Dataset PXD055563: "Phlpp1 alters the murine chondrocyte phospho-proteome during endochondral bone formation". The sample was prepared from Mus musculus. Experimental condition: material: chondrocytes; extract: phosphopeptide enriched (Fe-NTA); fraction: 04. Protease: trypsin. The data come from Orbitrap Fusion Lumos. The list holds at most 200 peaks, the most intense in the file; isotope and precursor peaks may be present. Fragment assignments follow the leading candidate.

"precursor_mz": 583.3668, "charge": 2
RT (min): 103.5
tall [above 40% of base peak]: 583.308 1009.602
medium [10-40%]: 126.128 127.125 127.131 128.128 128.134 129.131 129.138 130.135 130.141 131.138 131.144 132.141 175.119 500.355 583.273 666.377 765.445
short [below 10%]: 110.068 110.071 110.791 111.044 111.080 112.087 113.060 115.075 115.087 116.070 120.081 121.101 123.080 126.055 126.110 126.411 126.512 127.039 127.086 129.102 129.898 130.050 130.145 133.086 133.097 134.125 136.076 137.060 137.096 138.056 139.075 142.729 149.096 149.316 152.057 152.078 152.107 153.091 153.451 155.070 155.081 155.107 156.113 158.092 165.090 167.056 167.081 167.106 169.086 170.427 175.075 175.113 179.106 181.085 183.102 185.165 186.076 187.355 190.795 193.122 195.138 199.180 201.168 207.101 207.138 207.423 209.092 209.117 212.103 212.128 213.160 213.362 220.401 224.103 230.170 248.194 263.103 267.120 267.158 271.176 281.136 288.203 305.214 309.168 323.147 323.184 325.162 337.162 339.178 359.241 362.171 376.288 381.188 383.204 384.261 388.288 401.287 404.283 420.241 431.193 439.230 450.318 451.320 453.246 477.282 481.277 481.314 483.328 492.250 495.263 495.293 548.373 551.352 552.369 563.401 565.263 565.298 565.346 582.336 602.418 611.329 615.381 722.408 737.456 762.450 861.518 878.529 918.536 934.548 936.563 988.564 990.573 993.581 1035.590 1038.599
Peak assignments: 175.119 [y1 +R] | 288.203 [y2 +I] | 401.287 [y3 +I] | 500.355 [y4 +V] | 615.381 [y5 +D] | 762.450 [y6 +F] | 404.283 [b1 +(+304.21)-V] | 551.352 [b2 +F] | 666.377 [b3 +D] | 765.445 [b4 +V] | 878.529 [b5 +I] | 158.092 [y1-NH3] | 271.176 [y2-NH3] | 384.261 [y3-NH3] | 483.328 [y4-NH3] | 376.288 [a1] | 737.456 [a4] | 362.171 [FDV internal] | 112.087 [imm(R-NH3)] | 120.081 [imm(F)] | 305.214 [tag ion] | 126.128 [reporter ion] | 127.125 [reporter ion] | 127.131 [reporter ion] | 128.128 [reporter ion] | 128.134 [reporter ion] | 129.131 [reporter ion] | 129.138 [reporter ion] | 130.135 [reporter ion] | 130.141 [reporter ion] | 130.145 [reporter ion] | 131.138 [reporter ion] | 131.144 [reporter ion] | 132.141 [reporter ion]
Suggested sequence: (+304.21)-VFDVIIR, confident, 99%
Mods: a TMTpro tag on the N-terminus; Calculated monoisotopic mass: 1164.7191 Da; Mass error: -0.1 ppm; Precursor neutral mass: 1164.719 Da; Order taken from the database: none